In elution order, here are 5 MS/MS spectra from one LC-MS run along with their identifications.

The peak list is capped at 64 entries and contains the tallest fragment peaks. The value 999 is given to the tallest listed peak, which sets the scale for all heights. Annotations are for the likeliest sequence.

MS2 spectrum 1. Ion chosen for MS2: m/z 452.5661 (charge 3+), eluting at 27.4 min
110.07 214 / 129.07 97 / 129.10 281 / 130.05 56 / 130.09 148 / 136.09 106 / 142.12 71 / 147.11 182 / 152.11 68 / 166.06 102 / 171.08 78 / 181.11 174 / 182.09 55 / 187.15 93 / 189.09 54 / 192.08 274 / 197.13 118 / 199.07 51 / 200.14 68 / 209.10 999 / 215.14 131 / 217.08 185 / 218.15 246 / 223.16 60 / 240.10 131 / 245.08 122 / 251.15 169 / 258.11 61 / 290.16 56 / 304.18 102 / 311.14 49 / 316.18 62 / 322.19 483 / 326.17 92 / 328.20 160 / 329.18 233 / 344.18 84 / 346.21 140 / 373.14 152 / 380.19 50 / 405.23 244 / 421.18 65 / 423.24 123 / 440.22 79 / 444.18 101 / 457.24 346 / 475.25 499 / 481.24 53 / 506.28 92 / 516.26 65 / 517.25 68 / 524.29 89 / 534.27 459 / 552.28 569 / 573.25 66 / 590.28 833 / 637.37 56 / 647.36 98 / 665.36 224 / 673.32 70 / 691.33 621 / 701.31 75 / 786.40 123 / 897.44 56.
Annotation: 147.11: y1, 218.15: y2, 346.21: y3, 475.25: y4, 590.28: y5, 691.33: y6, 209.10: b2, 322.19: b3, 423.24: b4, 552.28: b5, 665.36: b6, 129.10: y1-18, 130.09: y1-17, 200.14: y2-18, 328.20: y3-18, 329.18: y3-17, 457.24: y4-18, 573.25: y5-17, 673.32: y6-18, 786.40: y7-18, 304.18: b3-18, 405.23: b4-18, 534.27: b5-18, 647.36: b6-18, 181.11: a2, 524.29: a5, 637.37: a6, 187.15: int LT-28, 189.09: int TD-28, 197.13: int LT-18, 199.07: int TD-18, 215.14: int LT, 217.08: int TD, 223.16: int HL-28, 240.10: int EQ-18, 245.08: int DE, 251.15: int HL, 258.11: int EQ, 326.17: int LTE-18, 344.18: int LTE, 373.14: int DEQ, 444.18: int DEQA, 481.24: int HLTE, 110.07: Imm-H
Leading candidate: AHLTELTDEQAK
Conf.: almost certain, 99%
Mods: none; Observed mass: 1354.676 Da; Residues whose order the peaks leave open: A1-H2

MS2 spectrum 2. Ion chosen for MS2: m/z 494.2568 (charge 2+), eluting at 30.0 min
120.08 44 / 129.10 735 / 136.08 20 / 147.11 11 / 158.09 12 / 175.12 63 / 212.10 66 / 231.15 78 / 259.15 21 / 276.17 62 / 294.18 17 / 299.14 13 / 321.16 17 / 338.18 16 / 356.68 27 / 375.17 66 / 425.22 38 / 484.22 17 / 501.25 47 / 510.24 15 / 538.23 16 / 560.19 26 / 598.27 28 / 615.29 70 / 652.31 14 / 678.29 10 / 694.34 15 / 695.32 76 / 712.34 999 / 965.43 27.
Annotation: 175.12: y1, 338.18: y2, 501.25: y3, 615.29: y4, 712.34: y5, 356.68: y5(2+), 276.17: b2, 158.09: y1-17, 321.16: y2-17, 484.22: y3-17, 598.27: y4-17, 695.32: y5-17, 259.15: b2-17, 212.10: int PN, 375.17: int PNY, 538.23: int PNYY, 120.08: Imm-F, 136.08: Imm-Y
Leading candidate: FKPNYYR
Conf.: almost certain, 99%
Mods: none; Observed mass: 986.499 Da; Residues whose order the peaks leave open: F1-K2

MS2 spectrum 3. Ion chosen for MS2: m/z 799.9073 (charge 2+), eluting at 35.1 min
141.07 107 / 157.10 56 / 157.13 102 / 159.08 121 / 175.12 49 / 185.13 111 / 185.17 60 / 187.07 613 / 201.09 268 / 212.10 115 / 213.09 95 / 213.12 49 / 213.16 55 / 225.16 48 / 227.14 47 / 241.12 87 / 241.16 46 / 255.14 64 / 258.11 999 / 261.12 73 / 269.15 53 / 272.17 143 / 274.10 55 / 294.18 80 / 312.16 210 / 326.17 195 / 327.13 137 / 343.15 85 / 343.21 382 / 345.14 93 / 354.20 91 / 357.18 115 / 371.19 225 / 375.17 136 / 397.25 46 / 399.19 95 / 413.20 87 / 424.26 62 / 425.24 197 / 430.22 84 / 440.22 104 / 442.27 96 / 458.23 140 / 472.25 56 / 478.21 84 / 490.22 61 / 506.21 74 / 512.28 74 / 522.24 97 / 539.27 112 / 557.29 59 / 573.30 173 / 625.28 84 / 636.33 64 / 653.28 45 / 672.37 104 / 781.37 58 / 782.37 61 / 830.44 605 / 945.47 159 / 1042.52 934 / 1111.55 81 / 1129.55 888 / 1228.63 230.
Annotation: 175.12: y1, 272.17: y2, 472.25: y4, 573.30: y5, 672.37: y6, 830.44: y8, 945.47: y9, 1042.52: y10, 1129.55: y11, 1228.63: y12, 187.07: b2, 258.11: b3, 371.19: b4, 557.29: b6, 1111.55: y11-18, 159.08: a2, 157.13: int AL-28, 185.13: int AL, 185.17: int LV-28, 201.09: int EA, 213.09: int PD, 213.16: int LV, 274.10: int DGT, 397.25: int LVSP, 399.19: int VSPD
Leading candidate: GEALVSPDGTVTEAPR
Conf.: almost certain, 99%
Mods: none; Observed mass: 1597.800 Da; Residues whose order the peaks leave open: G1-E2, G9-T10, E13-A14

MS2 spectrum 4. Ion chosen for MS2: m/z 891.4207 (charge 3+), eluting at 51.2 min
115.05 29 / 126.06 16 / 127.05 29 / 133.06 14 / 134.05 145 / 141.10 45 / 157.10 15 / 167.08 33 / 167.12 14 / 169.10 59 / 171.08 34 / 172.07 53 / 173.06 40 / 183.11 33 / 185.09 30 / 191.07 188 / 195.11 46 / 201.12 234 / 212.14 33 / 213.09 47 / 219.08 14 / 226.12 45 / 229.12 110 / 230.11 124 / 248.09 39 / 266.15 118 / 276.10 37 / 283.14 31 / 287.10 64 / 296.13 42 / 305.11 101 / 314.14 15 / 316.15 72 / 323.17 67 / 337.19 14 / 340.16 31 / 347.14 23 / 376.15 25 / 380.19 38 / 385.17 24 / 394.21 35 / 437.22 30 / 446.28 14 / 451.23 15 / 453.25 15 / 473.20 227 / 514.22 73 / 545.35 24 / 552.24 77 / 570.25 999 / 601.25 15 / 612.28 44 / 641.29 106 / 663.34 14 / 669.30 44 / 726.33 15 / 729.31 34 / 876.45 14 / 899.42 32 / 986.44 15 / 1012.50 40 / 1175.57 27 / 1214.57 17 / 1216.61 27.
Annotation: 134.05: y1, 191.07: y2, 248.09: y3, 305.11: y4, 376.15: y5, 473.20: y6, 570.25: y7, 641.29: y8, 229.12: b2, 316.15: b3, 173.06: y2-18, 287.10: y4-18, 552.24: y7-18, 201.12: a2, 115.05: int GG, 141.10: int AP-28, 157.10: int VG, 167.08: int SP-18, 167.12: int PP-28, 169.10: int AP, 172.07: int GGG, 185.09: int SP, 195.11: int PP, 219.08: int AM(+15.99), 226.12: int PAG, 266.15: int APP, 276.10: int GAM(+15.99), 283.14: int PAGG, 296.13: int PSE-18, 314.14: int PSE, 323.17: int PPAG, 337.19: int APPA, 340.16: int PAGGG, 347.14: int GAM(+15.99)A, 380.19: int PPAGG, 385.17: int PSEA, 437.22: int PPAGGG, 514.22: int PSEAE, 601.25: int PSEAES
Leading candidate: DLSPSEAESQLGLSTAAVGAM(+15.99)APPAGGGD
Conf.: highly likely, 90%
Mods: oxidation on M21; Observed mass: 2671.240 Da; Residues whose order the peaks leave open: D1-L2, P4-M21

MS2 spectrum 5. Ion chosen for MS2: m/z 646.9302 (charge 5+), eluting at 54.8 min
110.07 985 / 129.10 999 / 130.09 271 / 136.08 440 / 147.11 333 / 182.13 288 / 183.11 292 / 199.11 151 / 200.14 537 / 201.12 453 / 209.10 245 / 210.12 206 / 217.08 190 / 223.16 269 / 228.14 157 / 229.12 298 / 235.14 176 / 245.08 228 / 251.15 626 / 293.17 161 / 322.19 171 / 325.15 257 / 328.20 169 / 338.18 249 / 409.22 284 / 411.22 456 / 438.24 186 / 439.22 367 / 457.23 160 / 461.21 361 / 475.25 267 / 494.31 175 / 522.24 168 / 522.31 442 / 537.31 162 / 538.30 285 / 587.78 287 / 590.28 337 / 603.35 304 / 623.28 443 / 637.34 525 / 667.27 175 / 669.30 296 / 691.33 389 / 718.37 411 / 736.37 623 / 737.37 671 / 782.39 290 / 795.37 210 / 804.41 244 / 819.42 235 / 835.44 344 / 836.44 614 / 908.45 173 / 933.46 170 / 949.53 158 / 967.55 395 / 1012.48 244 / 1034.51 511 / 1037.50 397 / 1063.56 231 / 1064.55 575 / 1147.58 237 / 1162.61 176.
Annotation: 147.11: y1, 475.25: y4, 590.28: y5, 691.33: y6, 804.41: y7, 933.46: y8, 1034.51: y9, 1147.58: y10, 908.45: y16(2+), 129.10: b2(2+), 795.37: b6, 130.09: y1-17, 200.14: y2-18, 201.12: y2-17, 328.20: y3-18, 322.19: int AHL, 338.18: int SLH, 409.22: int ASLH, 461.21: int PTFD, 669.30: int PTFDAH, 110.07: Imm-H, 136.08: Imm-Y
Leading candidate: KKMDEYVASLHLPTFDAHLTELTDEQAK
Conf.: highly likely, 90%
Mods: none; Observed mass: 3229.615 Da; Residues whose order the peaks leave open: M3-Y6, V7-L12, P13-H18, E25-A27

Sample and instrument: Sample organism: Homo sapiens. The spectra were recorded with HCD fragmentation.